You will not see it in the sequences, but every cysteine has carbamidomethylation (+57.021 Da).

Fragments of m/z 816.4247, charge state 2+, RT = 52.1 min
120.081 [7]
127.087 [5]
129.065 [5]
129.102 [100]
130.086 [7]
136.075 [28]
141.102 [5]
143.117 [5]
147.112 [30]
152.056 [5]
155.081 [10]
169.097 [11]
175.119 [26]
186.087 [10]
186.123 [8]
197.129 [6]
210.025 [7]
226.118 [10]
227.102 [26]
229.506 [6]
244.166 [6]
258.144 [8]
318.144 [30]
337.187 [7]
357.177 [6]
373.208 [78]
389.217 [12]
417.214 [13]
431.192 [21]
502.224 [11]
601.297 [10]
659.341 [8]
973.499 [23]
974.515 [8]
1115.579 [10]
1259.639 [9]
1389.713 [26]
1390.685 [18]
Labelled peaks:
147.112,y1 +K
373.208,y3 +PE
973.499,y9
1389.713,y13
974.515,b10
1259.639,b13 +DAV
129.102,y1-H2O
130.086,y1-NH3
258.144,y2-H2O
226.118,b3-NH3
318.144,int PGY
417.214,int PGYV
431.192,int PAFD
601.297,int PAFDAV
120.081,immonium F
136.075,immonium Y
ID: GGKPGYVPAFDAVPEK
Chance of being right: 0.90
Could also be: n/a
Modified residues: none | Theoretical neutral mass: 1630.8355 Da | Precursor mass error: -0.4 ppm | Share of listed intensity explained: 66% | Cleavages seen: 5 of 15 | Protein match: Chloroplast light harvesting protein (PANT1444_LOCUS19398, A0A7S0I1R4) | Location: 151-166 | Precursor neutral mass: 1630.835 Da | Residues whose order the peaks leave open: G1-K3, P4-V7, P8-F10, D11-V13, P14-E15

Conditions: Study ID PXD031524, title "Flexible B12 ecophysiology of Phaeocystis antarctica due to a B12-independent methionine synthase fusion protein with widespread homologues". Sample from Phaeocystis antarctica. Cleavage enzyme: trypsin. Spectra from Q Exactive.